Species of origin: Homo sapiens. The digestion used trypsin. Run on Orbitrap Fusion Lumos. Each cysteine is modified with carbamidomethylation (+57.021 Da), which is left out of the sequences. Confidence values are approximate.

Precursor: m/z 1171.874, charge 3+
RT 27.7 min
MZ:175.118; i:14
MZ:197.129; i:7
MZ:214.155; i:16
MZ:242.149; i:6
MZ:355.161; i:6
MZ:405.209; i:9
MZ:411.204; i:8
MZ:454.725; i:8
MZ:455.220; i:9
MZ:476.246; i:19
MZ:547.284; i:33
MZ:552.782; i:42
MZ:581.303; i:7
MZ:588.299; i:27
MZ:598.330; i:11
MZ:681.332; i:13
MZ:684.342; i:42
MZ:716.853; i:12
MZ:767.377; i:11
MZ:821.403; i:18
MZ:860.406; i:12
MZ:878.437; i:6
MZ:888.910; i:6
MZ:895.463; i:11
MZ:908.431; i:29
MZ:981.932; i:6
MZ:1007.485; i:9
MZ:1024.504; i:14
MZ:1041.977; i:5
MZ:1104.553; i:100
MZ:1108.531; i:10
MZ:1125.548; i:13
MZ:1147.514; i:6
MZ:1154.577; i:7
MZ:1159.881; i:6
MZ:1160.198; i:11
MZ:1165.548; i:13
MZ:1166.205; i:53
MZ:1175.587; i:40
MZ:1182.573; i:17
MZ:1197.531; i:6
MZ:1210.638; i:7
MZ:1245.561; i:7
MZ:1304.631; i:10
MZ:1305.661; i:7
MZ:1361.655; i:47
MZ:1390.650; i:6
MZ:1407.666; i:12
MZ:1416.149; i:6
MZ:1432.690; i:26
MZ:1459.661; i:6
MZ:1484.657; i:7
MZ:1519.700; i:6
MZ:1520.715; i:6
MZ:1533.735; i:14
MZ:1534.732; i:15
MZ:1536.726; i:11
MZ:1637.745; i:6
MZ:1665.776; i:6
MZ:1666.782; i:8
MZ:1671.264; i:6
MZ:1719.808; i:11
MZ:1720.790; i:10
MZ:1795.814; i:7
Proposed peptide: QIAERPAEETGPQEEEGETAGEAPVSHHAATER
Confidence: almost certain
Modifications: none | Chemical formula: C144H225N45O58 | Cleavages seen: 22 of 32 | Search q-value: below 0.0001 | From protein: Spectrin beta chain, erythrocytic (SPTB, P11277) | Location: 2080-2112 | Organism: Homo sapiens | Neutral mass: 3512.600 Da | Order not shown by the fragments: Q1-I2, A3-R5, P6-E8, P12-E14, G17-E18, P24-V25, T31-E32
Interpreted peaks: 175.12: y1; 405.21: y3; 476.25: y4; 547.28: y5; 684.34: y6; 821.40: y7; 411.20: y7^2+; 908.43: y8; 454.73: y8^2+; 1104.55: y10; 552.78: y10^2+; 1175.59: y11; 588.30: y11^2+; 1304.63: y12; 1361.66: y13; 681.33: y13^2+; 1432.69: y14; 716.85: y14^2+; 1533.74: y15; 767.38: y15^2+; 1719.81: y17; 860.41: y17^2+; 1245.56: y24^2+; 242.15: b2; 598.33: b5; 895.46: b8; 1024.50: b9; 1125.55: b10; 1182.57: b11; 1536.73: b14; 1665.78: b15; 1519.70: b29^2+; 581.30: b5-NH3; 878.44: b8-NH3; 1108.53: b10-NH3; 1165.55: b11-NH3; 1390.65: b13-NH3; 888.91: b16-H2O^2+; 981.93: b18-H2O^2+; 214.16: a2; 1154.58: a11; 1166.21: prec-NH3^3+; 197.13: internal PV; 355.16: internal PQE; 1534.73: y15 isotope; 1666.78: b15 isotope